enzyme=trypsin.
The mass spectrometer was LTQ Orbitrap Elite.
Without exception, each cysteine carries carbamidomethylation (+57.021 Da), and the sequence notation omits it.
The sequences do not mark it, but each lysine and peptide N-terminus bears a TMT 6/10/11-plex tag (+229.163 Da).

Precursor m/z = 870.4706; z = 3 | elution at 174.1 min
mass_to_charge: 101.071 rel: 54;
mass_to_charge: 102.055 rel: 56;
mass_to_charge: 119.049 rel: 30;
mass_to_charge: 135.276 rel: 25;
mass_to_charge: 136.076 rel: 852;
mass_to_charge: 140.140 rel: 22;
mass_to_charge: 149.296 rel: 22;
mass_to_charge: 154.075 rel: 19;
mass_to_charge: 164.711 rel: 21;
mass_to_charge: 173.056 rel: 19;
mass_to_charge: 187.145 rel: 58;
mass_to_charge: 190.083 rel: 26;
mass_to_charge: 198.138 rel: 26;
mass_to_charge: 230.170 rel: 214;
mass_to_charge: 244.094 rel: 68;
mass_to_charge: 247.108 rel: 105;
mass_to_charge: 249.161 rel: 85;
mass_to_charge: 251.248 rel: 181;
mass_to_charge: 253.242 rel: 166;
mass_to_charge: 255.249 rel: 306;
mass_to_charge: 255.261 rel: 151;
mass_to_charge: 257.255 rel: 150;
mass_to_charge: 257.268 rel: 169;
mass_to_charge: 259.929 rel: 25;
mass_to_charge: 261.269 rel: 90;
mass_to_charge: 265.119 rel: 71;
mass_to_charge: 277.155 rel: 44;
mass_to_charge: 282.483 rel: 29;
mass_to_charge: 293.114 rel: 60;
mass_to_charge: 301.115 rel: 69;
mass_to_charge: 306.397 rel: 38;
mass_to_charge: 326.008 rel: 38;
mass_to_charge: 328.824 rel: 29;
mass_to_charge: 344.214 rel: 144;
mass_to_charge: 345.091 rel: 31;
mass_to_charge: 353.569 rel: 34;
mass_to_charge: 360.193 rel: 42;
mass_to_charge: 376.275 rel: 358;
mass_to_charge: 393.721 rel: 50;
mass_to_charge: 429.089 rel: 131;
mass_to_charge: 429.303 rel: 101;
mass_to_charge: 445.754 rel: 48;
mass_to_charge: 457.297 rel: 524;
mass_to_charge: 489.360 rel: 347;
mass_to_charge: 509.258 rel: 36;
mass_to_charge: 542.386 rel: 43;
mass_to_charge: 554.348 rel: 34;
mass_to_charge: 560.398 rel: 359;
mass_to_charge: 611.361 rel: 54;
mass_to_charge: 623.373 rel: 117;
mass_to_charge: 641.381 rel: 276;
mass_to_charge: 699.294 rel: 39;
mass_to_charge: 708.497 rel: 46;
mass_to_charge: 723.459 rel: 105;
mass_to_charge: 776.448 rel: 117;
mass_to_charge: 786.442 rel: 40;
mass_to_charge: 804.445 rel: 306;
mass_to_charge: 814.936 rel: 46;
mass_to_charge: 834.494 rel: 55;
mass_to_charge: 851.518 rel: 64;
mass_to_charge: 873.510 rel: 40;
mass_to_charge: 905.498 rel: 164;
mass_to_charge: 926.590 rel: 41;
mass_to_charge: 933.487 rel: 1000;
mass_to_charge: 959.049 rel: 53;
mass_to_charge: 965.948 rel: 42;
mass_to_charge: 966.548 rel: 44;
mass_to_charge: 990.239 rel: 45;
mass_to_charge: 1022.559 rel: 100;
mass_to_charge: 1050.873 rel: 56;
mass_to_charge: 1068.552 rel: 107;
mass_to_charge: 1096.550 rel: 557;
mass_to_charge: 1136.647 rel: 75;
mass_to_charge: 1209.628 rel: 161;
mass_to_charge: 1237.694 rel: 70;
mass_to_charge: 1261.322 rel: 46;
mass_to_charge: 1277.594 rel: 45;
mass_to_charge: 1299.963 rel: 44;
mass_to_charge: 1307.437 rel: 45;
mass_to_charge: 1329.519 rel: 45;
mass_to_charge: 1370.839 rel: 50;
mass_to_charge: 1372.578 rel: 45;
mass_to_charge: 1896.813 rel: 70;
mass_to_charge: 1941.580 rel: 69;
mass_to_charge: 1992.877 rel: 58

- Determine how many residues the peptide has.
  18 amino acid residues.

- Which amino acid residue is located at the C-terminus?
  Lysine, i.e. K.

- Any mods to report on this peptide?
  No, none.

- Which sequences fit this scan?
  NLPSYEYLYTLGDQYALK, confident, 99%

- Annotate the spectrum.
  imm. Q at 101.071 | imm. E at 102.055 | imm. Y at 136.076 | GD internal at 173.056 | whole tag at 230.170 | DQ internal at 244.094 | YT-18 internal at 247.108 | YL-28 internal at 249.161 | YT internal at 265.119 | YL internal at 277.155 | YE internal at 293.114 | GDQ internal at 301.115 | b1 at 344.214 | y1 at 376.275 | a2 at 429.303 | b2 at 457.297 | y2 at 489.360 | y3-18 at 542.386 | b3 at 554.348 | y3 at 560.398 | b4-18 at 623.373 | b4 at 641.381 | y4 at 723.459 | a5 at 776.448 | b5-18 at 786.442 | b5 at 804.445 | y5-17 at 834.494 | y5 at 851.518 | a6 at 905.498 | b6 at 933.487 | y6 at 966.548 | a7 at 1068.552 | b7 at 1096.550 | y8 at 1136.647 | b8 at 1209.628 | y9 at 1237.694

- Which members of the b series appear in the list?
  b1, b2, b3, b4, b5, b6, b7 and b8.

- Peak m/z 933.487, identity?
  m/z 933.487 is identified as b6, representing the first 6 residues (NLPSYE), charge 1+.

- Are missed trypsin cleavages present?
  It has none.

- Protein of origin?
  Dolichyl-diphosphooligosaccharide--protein glycosyltransferase subunit 1 (A0A3Q2GGC5), residues 328 to 345 (not unique: other genes encoding it, 3).